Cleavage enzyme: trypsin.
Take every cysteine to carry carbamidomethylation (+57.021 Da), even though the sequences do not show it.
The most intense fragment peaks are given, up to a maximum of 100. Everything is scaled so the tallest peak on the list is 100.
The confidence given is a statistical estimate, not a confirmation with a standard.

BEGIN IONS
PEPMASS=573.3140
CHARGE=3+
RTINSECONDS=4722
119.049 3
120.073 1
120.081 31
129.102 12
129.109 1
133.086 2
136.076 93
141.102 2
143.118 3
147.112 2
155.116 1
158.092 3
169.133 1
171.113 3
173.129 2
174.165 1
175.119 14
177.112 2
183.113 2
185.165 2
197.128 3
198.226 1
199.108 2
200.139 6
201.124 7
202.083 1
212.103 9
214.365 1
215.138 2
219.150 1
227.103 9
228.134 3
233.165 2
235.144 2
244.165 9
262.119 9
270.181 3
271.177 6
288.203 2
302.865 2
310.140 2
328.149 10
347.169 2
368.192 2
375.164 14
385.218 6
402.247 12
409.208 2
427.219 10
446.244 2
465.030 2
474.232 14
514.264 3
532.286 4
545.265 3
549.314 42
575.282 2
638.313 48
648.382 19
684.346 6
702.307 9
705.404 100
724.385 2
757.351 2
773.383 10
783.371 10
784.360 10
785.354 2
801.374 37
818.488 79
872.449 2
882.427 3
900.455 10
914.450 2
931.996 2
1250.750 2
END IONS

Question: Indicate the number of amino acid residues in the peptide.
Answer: 15 residues long.

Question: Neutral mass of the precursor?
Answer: Take the m/z, subtract 1.00728, multiply what remains by 3, and you get 1716.920 Da.

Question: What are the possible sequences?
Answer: VPETPNYVLGVFNLR
Confidence in the match: 0.99

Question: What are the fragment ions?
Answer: 120.081 imm(F); 136.076 imm(Y); 143.118 int LG-CO; 158.092 y1-NH3; 169.133 a2; 171.113 int LG; 175.119 y1; 197.128 b2; 199.108 int TP; 200.139 int NL-CO; 212.103 int PN; 227.103 int PE; 228.134 int NL; 262.119 int FN; 270.181 int VLG; 271.177 y2-NH3; 288.203 y2; 310.140 int PET-H2O; 328.149 int PET; 375.164 int PNY; 385.218 y3-NH3; 402.247 y3; 409.208 b4-H2O; 427.219 b4; 474.232 int PNYV; 532.286 y4-NH3; 549.314 y4; 638.313 b6; 648.382 y5; 702.307 int PETPNY; 705.404 y6; 773.383 a7; 783.371 b7-H2O; 801.374 b7; 818.488 y7; 872.449 a8; 882.427 b8-H2O; 900.455 b8

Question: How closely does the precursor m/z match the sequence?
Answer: The error is +0.2 ppm, given a calculated m/z of 573.3139.

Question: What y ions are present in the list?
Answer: y1, y2, y3, y4, y5, y6 and y7.

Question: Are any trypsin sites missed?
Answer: It has none.

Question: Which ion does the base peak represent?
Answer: The annotation at m/z 705.404 is y6, which stands for the last 6 residues (GVFNLR), charge 1+.